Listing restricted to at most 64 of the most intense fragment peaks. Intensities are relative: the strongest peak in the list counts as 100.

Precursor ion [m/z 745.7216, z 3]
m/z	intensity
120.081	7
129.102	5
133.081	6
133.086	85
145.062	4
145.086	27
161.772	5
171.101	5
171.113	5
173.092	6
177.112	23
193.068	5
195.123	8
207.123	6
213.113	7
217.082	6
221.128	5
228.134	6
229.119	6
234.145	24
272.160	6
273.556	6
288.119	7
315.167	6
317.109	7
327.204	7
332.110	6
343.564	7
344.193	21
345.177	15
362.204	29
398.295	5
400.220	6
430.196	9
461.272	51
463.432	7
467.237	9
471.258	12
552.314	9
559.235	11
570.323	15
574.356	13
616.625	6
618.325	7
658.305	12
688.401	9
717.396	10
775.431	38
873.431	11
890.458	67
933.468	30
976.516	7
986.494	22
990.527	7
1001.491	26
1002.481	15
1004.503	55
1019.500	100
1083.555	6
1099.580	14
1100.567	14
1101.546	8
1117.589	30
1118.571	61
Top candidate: VATGQLFTDALVEDSNIVQSK, 0.99
Modified residues: none; Theoretical neutral mass: 2234.1430 Da; Intensity explained: 74%; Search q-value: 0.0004; Species: Streptococcus pneumoniae; Measured neutral mass: 2234.143 Da; Order taken from the database: V1-A2, G4-L6, T8-D9, S20-K21
What each peak is: 234.145 [y2], 362.204 [y3], 461.272 [y4], 574.356 [y5], 688.401 [y6], 775.431 [y7], 890.458 [y8], 1019.500 [y9], 1118.571 [y10], 171.113 [b2], 272.160 [b3], 570.323 [b6], 717.396 [b7], 933.468 [b9], 1004.503 [b10], 1117.589 [b11], 129.102 [y1-H2O], 344.193 [y3-H2O], 345.177 [y3-NH3], 173.092 [y3-NH3^2], 873.431 [y8-NH3], 1001.491 [y9-H2O], 1002.481 [y9-NH3], 1101.546 [y10-NH3], 552.314 [b6-H2O], 986.494 [b10-H2O], 1099.580 [b11-H2O], 1100.567 [b11-NH3], 976.516 [a10], 217.082 [internal-TD], 228.134 [internal-NI], 229.119 [internal-VE], 288.119 [internal-TDA], 315.167 [internal-SNI], 317.109 [internal-DSN], 327.204 [internal-NIV], 332.110 [internal-EDS], 400.220 [internal-TGQL], 430.196 [internal-DSNI], 120.081 [immonium F]

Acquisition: Taxon: Streptococcus pneumoniae. Recorded for this sample: strain: CCUG 17113; material: intact cells (surface-shaved peptides); medium: Columbia agar with 5% horse blood; time: 18 h (stationary phase); extract: trypsin surface shaving; method: Orbitrap Fusion Lumos, DDA. Proteins were cut into peptides with trypsin.